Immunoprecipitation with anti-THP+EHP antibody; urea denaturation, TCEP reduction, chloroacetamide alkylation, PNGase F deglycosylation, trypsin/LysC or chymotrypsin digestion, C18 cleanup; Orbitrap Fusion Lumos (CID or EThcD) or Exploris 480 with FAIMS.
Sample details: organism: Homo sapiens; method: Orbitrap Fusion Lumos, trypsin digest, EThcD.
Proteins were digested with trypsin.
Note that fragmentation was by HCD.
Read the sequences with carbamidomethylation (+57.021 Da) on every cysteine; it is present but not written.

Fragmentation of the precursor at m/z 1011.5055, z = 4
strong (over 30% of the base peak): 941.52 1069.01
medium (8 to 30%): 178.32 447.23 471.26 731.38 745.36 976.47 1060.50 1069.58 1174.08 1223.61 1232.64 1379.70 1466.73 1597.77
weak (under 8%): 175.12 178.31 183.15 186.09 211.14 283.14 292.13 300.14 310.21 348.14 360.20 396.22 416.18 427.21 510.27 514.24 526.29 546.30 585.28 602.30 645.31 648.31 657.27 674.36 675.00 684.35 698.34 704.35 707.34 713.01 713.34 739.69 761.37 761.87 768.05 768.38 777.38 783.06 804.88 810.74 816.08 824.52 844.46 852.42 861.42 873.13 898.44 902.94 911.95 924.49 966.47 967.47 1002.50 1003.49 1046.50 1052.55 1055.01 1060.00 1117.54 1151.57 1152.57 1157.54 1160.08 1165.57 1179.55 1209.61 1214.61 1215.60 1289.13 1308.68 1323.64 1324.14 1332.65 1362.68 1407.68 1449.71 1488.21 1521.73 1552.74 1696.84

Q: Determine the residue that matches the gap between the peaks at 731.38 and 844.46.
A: That is a gap of 113.08, so it matches leucine or isoleucine (L/I) (residue mass 113.08).

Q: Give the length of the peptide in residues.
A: A total of 37 residues.

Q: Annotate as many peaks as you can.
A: y1 +R (175.12); y3 +GQ (360.20); y4 +S (447.23); y5 +V (546.30); y6 +Q (674.36); y7 +G (731.38); y8 +L (844.46); y9 +P (941.52); y9(2+) (471.26); y10 +Q (1069.58); y11 +Y (1232.64); y12 +F (1379.70); y13 +S (1466.73); y14 +M (1597.77); y15 +V (1696.84); b4 (427.21); b5 +S (514.24); b6 +A (585.28); b7 +V (684.35); b9 +VD (898.44); b11 +MQ (1157.54); b13 +HL (1407.68); b13(2+) (704.35); b14 +N (1521.73); b14(2+) (761.37); b15(2+) +S (804.88); b16(2+) +L (861.42); b17(2+) +T (911.95); b18(2+) +E (976.47); b19(3+) +A (675.00); b20(2+) +N (1069.01); b20(3+) (713.01); b21(2+) +P (1117.54); b21(3+) (745.36); b22(2+) +L (1174.08); b22(3+) (783.06); b23(2+) +V (1223.61); b23(3+) (816.08); b24(2+) +M (1289.13); b25(2+) +S (1332.65); y9-17 (924.49); y10-17 (1052.55); y10-18(2+) (526.29); y11-17 (1215.60); y12-17 (1362.68); y13-17 (1449.71); y18-17(2+) (1002.50); y21-18(2+) (1152.57); y22-17(2+) (1209.61); b16-18(2+) (852.42); b17-18(2+) (902.94); b18-18(2+) (967.47); b20-18(2+) (1060.00); b20-17(2+) (1060.50); b22-17(2+) (1165.57); b25-18(2+) (1323.64); b25-17(2+) (1324.14); PL-28 internal (183.15); AN internal (186.09); PL internal (211.14); YQ internal (292.13); PLV internal (310.21); ANPL internal (396.22); TEAN internal (416.18); b20(3+)+i (713.34); b14(2+)+i (761.87)

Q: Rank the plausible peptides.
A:
* FAAHSAVVDMQHLNSLTEANPLVMSFYQPLGQVSGQR - firm, 99%

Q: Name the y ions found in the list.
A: y1, y3, y4, y5, y6, y7, y8, y9, y10, y11, y12, y13, y14 and y15.